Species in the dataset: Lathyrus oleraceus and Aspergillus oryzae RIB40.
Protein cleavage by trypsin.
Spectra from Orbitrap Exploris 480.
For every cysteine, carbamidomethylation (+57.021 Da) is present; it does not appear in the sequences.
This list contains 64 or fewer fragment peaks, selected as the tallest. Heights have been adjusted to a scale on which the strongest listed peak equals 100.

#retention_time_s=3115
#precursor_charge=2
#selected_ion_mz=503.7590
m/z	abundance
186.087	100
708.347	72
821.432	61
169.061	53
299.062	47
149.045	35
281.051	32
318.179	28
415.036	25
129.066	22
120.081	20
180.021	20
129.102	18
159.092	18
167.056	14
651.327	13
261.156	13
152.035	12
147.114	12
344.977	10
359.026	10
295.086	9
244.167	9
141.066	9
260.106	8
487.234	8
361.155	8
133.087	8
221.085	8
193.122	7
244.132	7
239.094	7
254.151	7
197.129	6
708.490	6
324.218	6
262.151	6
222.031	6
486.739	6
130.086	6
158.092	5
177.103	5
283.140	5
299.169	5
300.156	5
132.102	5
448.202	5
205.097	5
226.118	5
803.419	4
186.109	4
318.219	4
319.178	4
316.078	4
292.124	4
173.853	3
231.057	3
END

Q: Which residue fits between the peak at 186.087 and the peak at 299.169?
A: A residue mass of 113.084, that of leucine or isoleucine (L/I), matches the observed gap of 113.082.

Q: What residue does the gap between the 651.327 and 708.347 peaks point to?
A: Gap: 57.020 | Match: glycine (G) | Residue mass: 57.021

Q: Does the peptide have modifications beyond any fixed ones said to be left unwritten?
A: Negative.

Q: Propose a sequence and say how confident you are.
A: GQLGFWGNK
Confidence in the match: very strong

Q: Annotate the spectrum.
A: y1 = 147.114; y2 = 261.156; y3 = 318.179; y5 = 651.327; y6 = 708.347; y7 = 821.432; b2 = 186.087; b3 = 299.169; y1-H2O = 129.102; y1-NH3 = 130.086; y2-NH3 = 244.132; y4-NH3 = 487.234; b2-NH3 = 169.061; a2 = 158.092; int. GF-CO = 177.103; int. GF = 205.097; F immonium = 120.081; W immonium = 159.092

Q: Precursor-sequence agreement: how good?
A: Calculated m/z: 503.7589; error: +0.2 ppm.